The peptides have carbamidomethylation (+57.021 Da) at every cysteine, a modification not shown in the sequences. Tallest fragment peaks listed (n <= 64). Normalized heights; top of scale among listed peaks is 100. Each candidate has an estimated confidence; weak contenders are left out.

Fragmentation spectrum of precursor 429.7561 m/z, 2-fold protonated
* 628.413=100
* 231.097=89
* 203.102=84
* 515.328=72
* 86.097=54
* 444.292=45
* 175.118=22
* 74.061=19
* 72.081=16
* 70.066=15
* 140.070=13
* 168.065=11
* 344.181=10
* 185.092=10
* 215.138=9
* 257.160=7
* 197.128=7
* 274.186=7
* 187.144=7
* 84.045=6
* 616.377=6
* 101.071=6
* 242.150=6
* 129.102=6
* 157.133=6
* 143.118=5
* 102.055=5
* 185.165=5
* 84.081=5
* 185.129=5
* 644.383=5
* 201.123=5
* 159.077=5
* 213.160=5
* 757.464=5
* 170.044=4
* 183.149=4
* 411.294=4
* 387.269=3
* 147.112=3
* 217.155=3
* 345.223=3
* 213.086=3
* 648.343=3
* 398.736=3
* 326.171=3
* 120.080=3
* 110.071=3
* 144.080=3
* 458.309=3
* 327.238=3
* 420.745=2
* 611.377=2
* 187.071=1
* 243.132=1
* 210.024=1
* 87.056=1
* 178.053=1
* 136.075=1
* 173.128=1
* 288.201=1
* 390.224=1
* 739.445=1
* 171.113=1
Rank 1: TELAGIVR
Conf.: very high
Next best: none
Calculated monoisotopic mass: 857.4971 Da; Error: +0.7 ppm; Matched intensity: 79%; Bonds covered: 6 of 7; Neutral mass: 857.498 Da; Residues whose order the peaks leave open: T1-E2
Fragment assignments: immonium V 72.081 | a1 74.061 | immonium E-H2O 84.045 | immonium L/I 86.097 | immonium E 102.055 | int. GI-CO 143.118 | int. LA-CO 157.133 | int. GI 171.113 | y1 175.118 | int. LA 185.129 | int. IV-CO 185.165 | a2 203.102 | b2-H2O 213.086 | int. IV 213.160 | int. EL-CO 215.138 | b2 231.097 | int. LAG 242.150 | int. EL 243.132 | y2-NH3 257.160 | y2 274.186 | b3-H2O 326.171 | b3 344.181 | y3 387.269 | p-H2O²⁺ 420.745 | y4 444.292 | y5 515.328 | y6 628.413 | y7-H2O 739.445

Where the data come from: Species: Amycolatopsis mediterranei S699. The sample: material: cells. Proteolysis was carried out with trypsin. The data come from Q Exactive.